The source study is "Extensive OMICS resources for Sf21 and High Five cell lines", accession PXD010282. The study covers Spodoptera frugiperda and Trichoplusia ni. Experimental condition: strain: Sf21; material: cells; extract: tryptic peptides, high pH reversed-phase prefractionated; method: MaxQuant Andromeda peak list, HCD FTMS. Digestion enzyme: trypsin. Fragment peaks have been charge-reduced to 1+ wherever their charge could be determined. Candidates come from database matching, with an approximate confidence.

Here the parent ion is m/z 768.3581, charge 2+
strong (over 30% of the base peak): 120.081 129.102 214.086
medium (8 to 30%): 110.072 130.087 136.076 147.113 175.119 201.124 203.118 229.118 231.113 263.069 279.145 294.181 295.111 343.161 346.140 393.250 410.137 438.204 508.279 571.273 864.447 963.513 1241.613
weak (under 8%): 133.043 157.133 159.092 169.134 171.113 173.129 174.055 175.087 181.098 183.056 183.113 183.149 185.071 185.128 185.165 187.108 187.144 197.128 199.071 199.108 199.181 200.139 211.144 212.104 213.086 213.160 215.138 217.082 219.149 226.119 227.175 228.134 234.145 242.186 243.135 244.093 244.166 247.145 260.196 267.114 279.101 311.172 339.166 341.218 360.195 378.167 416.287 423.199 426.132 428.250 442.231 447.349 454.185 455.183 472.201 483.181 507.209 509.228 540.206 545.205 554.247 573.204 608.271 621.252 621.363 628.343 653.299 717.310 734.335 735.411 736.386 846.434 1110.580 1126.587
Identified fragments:
147.113 y1 +K
294.181 y2 +F
393.250 y3 +V
508.279 y4 +D
621.363 y5 +I
735.411 y6 +N
864.447 y7 +E
963.513 y8 +V
1126.587 y9 +Y
1241.613 y10 +D
295.111 b2 +FM[+15.9949]
410.137 b3 +D
573.204 b4 +Y
129.102 y1-18
130.087 y1-17
846.434 y7-18
231.113 b2-64
346.140 b3-64
608.271 b5-64
267.114 a2
545.205 a4
343.161 internal-VEN
378.167 internal-DYV
426.132 internal-M[+15.9949]DY
442.231 internal-NIDV
472.201 internal-ENID
507.209 internal-DYVE
120.081 immonium F
136.076 immonium Y
Sequence: FM[+15.9949]DYVENIDVFK - 0.99
Modified residues: oxidation on M2 | Formula: C71H102N14O22S | Monoisotopic mass: 1534.7014 Da | Intensity explained: 49% | Cleavages seen: 10 of 11 | Protein match: E1 ubiquitin-activating enzyme (LOC118269427, A0A2H1X2R9) | Protein's organism: Spodoptera frugiperda | Neutral mass: 1534.702 Da